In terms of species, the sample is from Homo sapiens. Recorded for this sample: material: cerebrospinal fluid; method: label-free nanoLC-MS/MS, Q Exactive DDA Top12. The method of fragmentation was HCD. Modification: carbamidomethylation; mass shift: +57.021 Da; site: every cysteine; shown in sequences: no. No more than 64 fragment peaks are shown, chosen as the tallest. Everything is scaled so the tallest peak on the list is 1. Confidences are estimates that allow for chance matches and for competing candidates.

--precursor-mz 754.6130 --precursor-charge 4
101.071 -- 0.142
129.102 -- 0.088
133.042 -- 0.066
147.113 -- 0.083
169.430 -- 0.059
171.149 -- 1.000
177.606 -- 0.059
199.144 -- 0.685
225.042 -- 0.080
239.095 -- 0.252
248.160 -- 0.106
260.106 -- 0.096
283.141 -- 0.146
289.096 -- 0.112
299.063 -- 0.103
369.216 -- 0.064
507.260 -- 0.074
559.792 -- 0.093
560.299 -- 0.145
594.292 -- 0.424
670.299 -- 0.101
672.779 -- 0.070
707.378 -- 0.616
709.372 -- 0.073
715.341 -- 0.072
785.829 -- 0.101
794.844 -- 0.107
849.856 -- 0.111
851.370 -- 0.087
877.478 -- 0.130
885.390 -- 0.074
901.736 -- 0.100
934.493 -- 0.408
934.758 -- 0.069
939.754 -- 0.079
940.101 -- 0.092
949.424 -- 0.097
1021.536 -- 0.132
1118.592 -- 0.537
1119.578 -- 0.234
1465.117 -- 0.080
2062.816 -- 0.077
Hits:
1) VVVCQEHSCKPGQVCQPSGGILSCVTK selected as M+1 (0.65)
2) VVVCQEHSCKPGQ[Deamidated]VCQPSGGILSCVTK (0.15)
Either deamidation, or the instrument picked a heavier isotope.
From protein: IgGFc-binding protein (FCGBP, Q9Y6R7); Protein positions: 4018-4044; Neutral mass: 3014.423 Da (M+1 peak)
Identified fragments for the leading candidate: 101.07 (Q immonium); 129.10 (y1-H2O); 133.04 (C(cam) immonium); 147.11 (y1); 171.15 (a2); 199.14 (b2); 248.16 (y2); 260.11 (internal VC); 283.14 (internal PGQ); 289.10 (internal CQ); 507.26 (y4); 559.79 (y11 2+); 560.30 (y11 2+ M+1); 594.29 (y5); 670.30 (internal PGQVCQ); 707.38 (y6); 715.34 (b6); 877.48 (y8); 934.49 (y9); 1021.54 (y10); 1118.59 (y11)